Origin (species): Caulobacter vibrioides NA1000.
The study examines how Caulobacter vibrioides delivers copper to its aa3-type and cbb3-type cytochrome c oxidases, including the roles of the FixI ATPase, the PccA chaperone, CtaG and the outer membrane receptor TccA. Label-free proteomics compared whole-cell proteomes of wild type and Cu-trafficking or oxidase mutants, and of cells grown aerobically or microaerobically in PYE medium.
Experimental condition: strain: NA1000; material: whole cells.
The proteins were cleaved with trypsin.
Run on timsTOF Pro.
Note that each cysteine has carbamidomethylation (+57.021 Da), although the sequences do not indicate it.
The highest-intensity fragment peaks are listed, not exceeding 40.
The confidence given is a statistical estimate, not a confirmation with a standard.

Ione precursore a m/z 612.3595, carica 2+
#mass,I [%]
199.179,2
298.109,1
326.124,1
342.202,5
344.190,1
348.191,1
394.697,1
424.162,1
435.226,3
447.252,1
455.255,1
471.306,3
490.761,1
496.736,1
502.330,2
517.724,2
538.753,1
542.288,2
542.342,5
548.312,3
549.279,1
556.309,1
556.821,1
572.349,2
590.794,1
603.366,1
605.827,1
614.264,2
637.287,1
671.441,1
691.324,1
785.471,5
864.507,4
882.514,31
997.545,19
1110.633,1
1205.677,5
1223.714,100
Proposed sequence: LIDPDKARPAK 99%
Error: +0.9 ppm
Intensity explained: 81%
From protein: Glutathione hydrolase proenzyme (CCNA_01035, A0A0H3C5B7)
Location: 418-428
Species: Caulobacter vibrioides
Neutral mass: 1222.704 Da
Residues whose order the peaks leave open: D5-K6, P9-K11
What each peak is:
precursor	1223.714
y8	882.514
y9	997.545
y5	542.342
y7	785.471
b3	342.202
y8-H2O	864.507
y4	471.306
a2	199.179
y9-NH3 2+	490.761
b8 2+	455.255
y10	1110.633